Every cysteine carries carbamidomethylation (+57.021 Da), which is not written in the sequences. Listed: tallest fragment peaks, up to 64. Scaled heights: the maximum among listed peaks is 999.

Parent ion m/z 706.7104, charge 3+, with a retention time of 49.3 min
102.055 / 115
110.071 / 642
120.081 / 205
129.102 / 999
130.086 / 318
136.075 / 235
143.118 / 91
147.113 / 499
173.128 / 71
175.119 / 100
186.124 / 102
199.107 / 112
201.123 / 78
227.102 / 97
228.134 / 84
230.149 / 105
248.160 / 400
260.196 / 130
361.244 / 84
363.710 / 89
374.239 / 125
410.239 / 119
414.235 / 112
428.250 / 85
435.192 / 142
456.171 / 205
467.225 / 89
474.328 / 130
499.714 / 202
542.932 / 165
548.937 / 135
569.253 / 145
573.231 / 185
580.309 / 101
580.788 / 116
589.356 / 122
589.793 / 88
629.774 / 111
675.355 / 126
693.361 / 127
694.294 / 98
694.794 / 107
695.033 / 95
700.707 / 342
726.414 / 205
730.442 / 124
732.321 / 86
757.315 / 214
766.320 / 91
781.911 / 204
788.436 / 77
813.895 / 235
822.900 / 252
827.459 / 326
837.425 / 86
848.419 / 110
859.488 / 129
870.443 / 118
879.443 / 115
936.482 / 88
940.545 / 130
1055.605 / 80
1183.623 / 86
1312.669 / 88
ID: EGKLQHLENELTHDIITK - 0.99
Modifications: none
Elemental formula: C92H152N26O31
Monoisotopic mass: 2117.1117 Da
Intensity explained: 63%
Taxon: Homo sapiens
Precursor neutral mass: 2117.109 Da
Order taken from the database: E1-L4, N9-E10
Annotation:
a1: 102.055
imm(H): 110.071
y1-18: 129.102
y1-17: 130.086
y1: 147.113
internal-GK: 186.124
y2-18: 230.149
y2: 248.160
y3: 361.244
y6(2+): 363.710
b4-18: 410.239
y7(2+): 414.235
b4: 428.250
internal-LTHD: 467.225
y4: 474.328
b10-18(2+): 580.788
y5: 589.356
b10(2+): 589.793
b6-18: 675.355
b6: 693.361
parent-18(3+): 700.707
y6: 726.414
y13(2+): 781.911
b7-18: 788.436
b14-18(2+): 813.895
b14(2+): 822.900
y7: 827.459
y14-17(2+): 837.425
b15-18(2+): 870.443
b15(2+): 879.443
y8: 940.545
y10: 1183.623
y11: 1312.669

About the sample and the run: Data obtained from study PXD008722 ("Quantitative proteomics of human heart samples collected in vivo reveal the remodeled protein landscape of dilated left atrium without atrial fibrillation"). Sample source (organism): Homo sapiens. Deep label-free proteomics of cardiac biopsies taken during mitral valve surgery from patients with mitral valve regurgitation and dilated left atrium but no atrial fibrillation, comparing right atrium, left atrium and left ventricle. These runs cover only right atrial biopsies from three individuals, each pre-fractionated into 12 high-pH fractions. Sample details: material: right atrium biopsy; clinical group: mitral valve regurgitation; fraction: 4. The sample was digested using trypsin. Data were collected with HCD fragmentation on Q Exactive.